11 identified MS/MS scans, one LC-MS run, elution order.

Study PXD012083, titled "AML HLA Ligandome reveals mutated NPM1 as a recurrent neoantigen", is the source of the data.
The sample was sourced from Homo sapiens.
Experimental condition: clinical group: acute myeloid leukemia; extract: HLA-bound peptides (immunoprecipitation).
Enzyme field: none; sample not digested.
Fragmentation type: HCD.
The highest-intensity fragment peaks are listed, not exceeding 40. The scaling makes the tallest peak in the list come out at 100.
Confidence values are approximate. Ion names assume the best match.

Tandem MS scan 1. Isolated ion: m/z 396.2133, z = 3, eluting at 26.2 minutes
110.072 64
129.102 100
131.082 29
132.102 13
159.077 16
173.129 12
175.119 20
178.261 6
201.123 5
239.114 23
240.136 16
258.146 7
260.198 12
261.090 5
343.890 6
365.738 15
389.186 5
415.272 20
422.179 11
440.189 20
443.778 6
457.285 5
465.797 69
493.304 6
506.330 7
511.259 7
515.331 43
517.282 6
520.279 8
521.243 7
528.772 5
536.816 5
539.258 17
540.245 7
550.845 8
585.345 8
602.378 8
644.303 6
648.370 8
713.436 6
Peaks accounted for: y1 +L at 132.102; y2 +K at 260.198; y4 +ME at 520.279; y5 +K at 648.370; b2 +HT at 239.114; b4 +SN at 440.189; b5 +V at 539.258; b4-H2O at 422.179; b5-H2O at 521.243; a5 at 511.259; int(KME) at 389.186; int(KMEK) at 517.282; immonium H at 110.072
Candidate: HTSNVKMEKL
Est. probability: 99%
Competing matches: none
Formula: C50H87N15O16S
Calculated mass: 1185.6176 Da
Mass error: +0.4 ppm
From protein: Pericentrin (PCNT, O95613)

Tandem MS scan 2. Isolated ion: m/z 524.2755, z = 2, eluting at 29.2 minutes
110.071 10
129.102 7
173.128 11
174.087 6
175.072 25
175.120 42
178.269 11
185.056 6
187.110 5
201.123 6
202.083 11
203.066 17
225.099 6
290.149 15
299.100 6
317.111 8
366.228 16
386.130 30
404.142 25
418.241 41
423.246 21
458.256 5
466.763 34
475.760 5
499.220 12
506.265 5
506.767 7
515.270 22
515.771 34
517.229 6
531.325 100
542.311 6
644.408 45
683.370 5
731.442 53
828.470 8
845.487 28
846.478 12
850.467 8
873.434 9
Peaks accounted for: y1 +R at 175.120; y2 +D at 290.149; y3 +K at 418.241; y4 +I at 531.325; y5 +I at 644.408; y6 +S at 731.442; y6++ at 366.228; y7 +N at 845.487; y7++ at 423.246; y8++ +S at 466.763; b2 +DS at 203.066; b3 +N at 317.111; b4 +S at 404.142; b5 +I at 517.229; b8 +IKD at 873.434; y7-NH3 at 828.470; y8-NH3++ at 458.256; b2-H2O at 185.056; b3-H2O at 299.100; b4-H2O at 386.130; b5-H2O at 499.220; a2 at 175.072; precursor-H2O++ at 515.270; int(SI-CO) at 173.128; int(SN-CO) at 174.087; int(SI) at 201.123; int(SN) at 202.083
Candidate: DSNSIIKDR
Est. probability: 99%
Competing matches: none
Formula: C42H74N14O17
Calculated mass: 1046.5356 Da
Mass error: +0.8 ppm
From protein: Lymphoid-specific helicase (HELLS, Q9NRZ9)

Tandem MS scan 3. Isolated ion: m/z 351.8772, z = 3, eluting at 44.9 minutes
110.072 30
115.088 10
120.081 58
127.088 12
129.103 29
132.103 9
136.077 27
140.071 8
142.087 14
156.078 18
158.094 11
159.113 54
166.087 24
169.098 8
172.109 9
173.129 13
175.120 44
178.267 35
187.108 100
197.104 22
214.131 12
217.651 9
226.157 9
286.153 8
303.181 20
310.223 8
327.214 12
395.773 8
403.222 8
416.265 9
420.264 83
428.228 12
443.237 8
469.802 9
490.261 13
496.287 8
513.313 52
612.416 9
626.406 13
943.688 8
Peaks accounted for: y1 +R at 175.120; y2 +Q at 303.181; y3 +L at 416.265; y4 +P at 513.313; y5 +I at 626.406; y7++ +GR at 420.264; y8++ +V at 469.802; b4 at 428.228; y1-NH3 at 158.094; y2-NH3 at 286.153; y4-NH3 at 496.287; a2 at 187.108; int(GR) at 214.131; int(GRI) at 327.214
Candidate: DVGRIPLQR
Est. probability: 99%
Competing matches: none
Formula: C45H80N16O13
Calculated mass: 1052.6091 Da
Mass error: +0.7 ppm
From protein: Lysine-specific demethylase 4C (KDM4C, Q9H3R0)

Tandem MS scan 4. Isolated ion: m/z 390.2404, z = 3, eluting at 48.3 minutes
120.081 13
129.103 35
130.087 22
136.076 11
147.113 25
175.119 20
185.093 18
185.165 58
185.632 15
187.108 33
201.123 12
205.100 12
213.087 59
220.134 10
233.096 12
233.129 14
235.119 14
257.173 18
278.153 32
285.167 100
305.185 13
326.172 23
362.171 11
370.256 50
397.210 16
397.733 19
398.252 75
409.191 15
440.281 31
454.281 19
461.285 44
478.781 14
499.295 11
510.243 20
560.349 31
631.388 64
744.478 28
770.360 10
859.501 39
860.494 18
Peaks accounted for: y1 +R at 175.119; y4 +GTK at 461.285; y5 +V at 560.349; y6 +A at 631.388; y7 +I at 744.478; y8 +D at 859.501; y9++ +P at 478.781; a2 at 185.165; int(PDI) at 326.172; int(PDIA) at 397.210
Candidate: IVPDIAVGTKR
Est. probability: 99%
Competing matches: none
Formula: C52H93N15O15
Calculated mass: 1167.6976 Da
Mass error: +1.5 ppm
From protein: Polypyrimidine tract-binding protein 1 (PTBP1, P26599)

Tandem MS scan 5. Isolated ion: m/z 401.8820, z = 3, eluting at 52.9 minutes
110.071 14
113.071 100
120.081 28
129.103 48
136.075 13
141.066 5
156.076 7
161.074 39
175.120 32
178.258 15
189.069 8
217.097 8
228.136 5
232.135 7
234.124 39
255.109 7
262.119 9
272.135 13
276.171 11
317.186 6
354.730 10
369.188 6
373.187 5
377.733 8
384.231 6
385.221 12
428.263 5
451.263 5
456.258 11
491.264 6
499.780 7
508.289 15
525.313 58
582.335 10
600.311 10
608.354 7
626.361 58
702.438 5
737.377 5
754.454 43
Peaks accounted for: y4 at 428.263; y5 +P at 525.313; y6 +T at 626.361; y7 +K at 754.454; y7++ at 377.733; y8++ +F at 451.263; y9++ +N at 508.289; b2 +GM at 189.069; y6-H2O at 608.354; y9-NH3++ at 499.780; a2 at 161.074; int(NFKT) at 491.264; immonium F at 120.081
Candidate: GMNFKTPRGPV
Est. probability: 99%
Competing matches: none
Formula: C53H86N16O14S
Calculated mass: 1202.6230 Da
Mass error: +1.0 ppm
From protein: Small ribosomal subunit protein eS17 (RPS17, P08708)

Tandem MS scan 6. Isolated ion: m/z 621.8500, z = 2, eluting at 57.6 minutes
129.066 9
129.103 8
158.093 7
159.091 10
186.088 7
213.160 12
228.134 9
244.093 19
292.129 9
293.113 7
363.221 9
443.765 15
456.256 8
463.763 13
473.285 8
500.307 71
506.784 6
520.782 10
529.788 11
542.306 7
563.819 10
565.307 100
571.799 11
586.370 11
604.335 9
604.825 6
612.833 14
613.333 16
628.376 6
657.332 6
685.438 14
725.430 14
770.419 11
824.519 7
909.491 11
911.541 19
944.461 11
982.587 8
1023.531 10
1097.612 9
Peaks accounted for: y4 at 473.285; y5 +I at 586.370; y6 +V at 685.438; y9++ +ASR at 500.307; b2 +GA at 129.066; b3 +D at 244.093; b7 at 657.332; b8 +I at 770.419; b9++ +R at 463.763; b10++ +N at 520.782; y4-NH3 at 456.256; y7-NH3 at 824.519; y8-NH3 at 911.541; y9-NH3 at 982.587; y10-NH3 at 1097.612; b9-NH3 at 909.491; b10-NH3 at 1023.531; precursor-NH3++ at 613.333; int(NA-CO) at 158.093; int(NA) at 186.088; int(VI) at 213.160
Candidate: GADASRVIRNAL
Est. probability: 99%
Competing matches: none
Formula: C51H91N19O17
Calculated mass: 1241.6840 Da
Mass error: +1.1 ppm
From protein: Nck-associated protein 1-like (NCKAP1L, P55160)

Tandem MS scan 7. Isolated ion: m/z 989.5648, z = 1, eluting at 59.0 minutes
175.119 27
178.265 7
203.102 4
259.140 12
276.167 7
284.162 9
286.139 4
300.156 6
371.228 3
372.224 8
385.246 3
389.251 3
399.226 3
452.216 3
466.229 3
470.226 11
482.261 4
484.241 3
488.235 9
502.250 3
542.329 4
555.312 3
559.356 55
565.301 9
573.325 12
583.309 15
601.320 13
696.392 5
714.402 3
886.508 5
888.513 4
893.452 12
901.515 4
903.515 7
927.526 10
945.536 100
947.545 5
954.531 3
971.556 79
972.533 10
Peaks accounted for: y1 +R at 175.119; y2 +T at 276.167; y3 +I at 389.251; y5 +GL at 559.356; y8 +TVE at 888.513; b2 +TT at 203.102; b5 +VEG at 488.235; b6 +L at 601.320; b7 +I at 714.402; y5-NH3 at 542.329; b5-H2O at 470.226; b6-H2O at 583.309; b7-H2O at 696.392; a6 at 573.325; precursor-H2O at 971.556; precursor-NH3 at 972.533; int(VEG) at 286.139; int(EGL) at 300.156; int(GLIT) at 385.246; int(VEGL) at 399.226
Candidate: TTVEGLITR
Est. probability: 99%
Competing matches: none
Formula: C42H76N12O15
Calculated mass: 988.5553 Da
Mass error: +2.2 ppm
From protein: Zinc finger protein ZPR1 (ZPR1, O75312)

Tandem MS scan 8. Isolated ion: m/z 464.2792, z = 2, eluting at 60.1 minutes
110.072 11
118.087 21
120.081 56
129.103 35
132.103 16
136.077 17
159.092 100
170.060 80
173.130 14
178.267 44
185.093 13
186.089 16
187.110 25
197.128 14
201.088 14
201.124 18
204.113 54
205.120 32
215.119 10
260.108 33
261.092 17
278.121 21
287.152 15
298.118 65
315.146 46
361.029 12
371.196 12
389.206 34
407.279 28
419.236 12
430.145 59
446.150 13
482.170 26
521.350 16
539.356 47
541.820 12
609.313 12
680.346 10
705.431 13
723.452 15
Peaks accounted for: y1 +V at 118.087; y2 +S at 205.120; y4 +PS at 389.206; b5 at 539.356; b7 +PS at 723.452; y2-H2O at 187.110; y4-H2O at 371.196; b5-H2O at 521.350; b7-H2O at 705.431
Candidate: KSLPLPSSV
Est. probability: 90%
Competing matches: none
Formula: C42H74N10O13
Calculated mass: 926.5437 Da
Mass error: +0.2 ppm
From protein: Centromere protein M (CENPM, Q9NSP4)

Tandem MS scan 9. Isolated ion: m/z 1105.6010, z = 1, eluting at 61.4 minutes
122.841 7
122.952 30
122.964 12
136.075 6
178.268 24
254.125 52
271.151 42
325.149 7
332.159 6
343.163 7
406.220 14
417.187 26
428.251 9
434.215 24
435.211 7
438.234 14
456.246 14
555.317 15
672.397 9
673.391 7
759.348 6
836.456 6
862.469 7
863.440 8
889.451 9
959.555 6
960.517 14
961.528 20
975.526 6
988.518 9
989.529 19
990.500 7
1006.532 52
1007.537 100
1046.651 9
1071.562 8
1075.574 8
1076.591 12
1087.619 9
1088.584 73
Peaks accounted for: y7 at 672.397; b2 +NR at 271.151; b3 +Y at 434.215; b8 at 889.451; b9 +V at 988.518; b7-NH3 at 759.348; a3 at 406.220; precursor-NH3 at 1088.584; int(YPA) at 332.159; int(PASS) at 343.163; int(PASSL) at 456.246; int(PASSLV) at 555.317; immonium Y at 136.075
Candidate: NRYPASSLVV
Est. probability: 90%
Competing matches: none
Formula: C49H80N14O15
Calculated mass: 1104.5928 Da
Mass error: +0.9 ppm
From protein: Transmembrane protein 59 (TMEM59, Q9BXS4)

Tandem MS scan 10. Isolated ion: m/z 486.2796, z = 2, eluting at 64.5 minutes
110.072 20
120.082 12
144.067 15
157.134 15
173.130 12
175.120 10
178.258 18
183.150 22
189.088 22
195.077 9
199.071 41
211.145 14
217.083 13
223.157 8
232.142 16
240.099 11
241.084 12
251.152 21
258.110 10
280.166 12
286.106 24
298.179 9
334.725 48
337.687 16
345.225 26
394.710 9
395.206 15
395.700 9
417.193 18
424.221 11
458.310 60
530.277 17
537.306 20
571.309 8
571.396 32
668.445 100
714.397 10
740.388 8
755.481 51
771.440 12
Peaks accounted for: y1 +R at 175.120; y2 +G at 232.142; y3 +L at 345.225; y4 +L at 458.310; y5 +L at 571.396; y6 +P at 668.445; y6++ at 334.725; y7 +S at 755.481; b2 +DT at 217.083; b2-H2O at 199.071; b3-H2O at 286.106; a2 at 189.088; int(PL-CO) at 183.150; int(PL) at 211.145; int(SPL-H2O) at 280.166; int(SPL) at 298.179
Candidate: DTSPLLLGR
Est. probability: 99%
Competing matches: none
Formula: C42H74N12O14
Calculated mass: 970.5447 Da
Mass error: -0.1 ppm
From protein: TRAF-interacting protein with FHA domain-containing protein B (TIFAB, Q6ZNK6)

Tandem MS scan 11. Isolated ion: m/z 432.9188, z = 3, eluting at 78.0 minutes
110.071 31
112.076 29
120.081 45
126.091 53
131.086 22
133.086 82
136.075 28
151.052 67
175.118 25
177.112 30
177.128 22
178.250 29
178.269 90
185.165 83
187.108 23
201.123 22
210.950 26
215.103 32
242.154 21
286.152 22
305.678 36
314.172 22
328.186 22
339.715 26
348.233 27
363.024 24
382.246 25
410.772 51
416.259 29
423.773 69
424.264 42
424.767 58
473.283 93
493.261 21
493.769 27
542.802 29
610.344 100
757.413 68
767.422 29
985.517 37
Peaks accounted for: y1 +R at 175.118; y3 +QL at 416.259; y4 +G at 473.283; y5 +H at 610.344; y5++ at 305.678; y6 +F at 757.413; y8 +DL at 985.517; y8++ at 493.261; y9++ +V at 542.802; a2 at 185.165; int(VVD) at 314.172; int(VDL) at 328.186; immonium H at 110.071; immonium F at 120.081
Candidate: IVVDLFHGQLR
Est. probability: 99%
Competing matches: none
Formula: C60H97N17O15
Calculated mass: 1295.7350 Da
Mass error: -0.3 ppm
From protein: Ubiquitin carboxyl-terminal hydrolase 32 (USP32, Q8NFA0)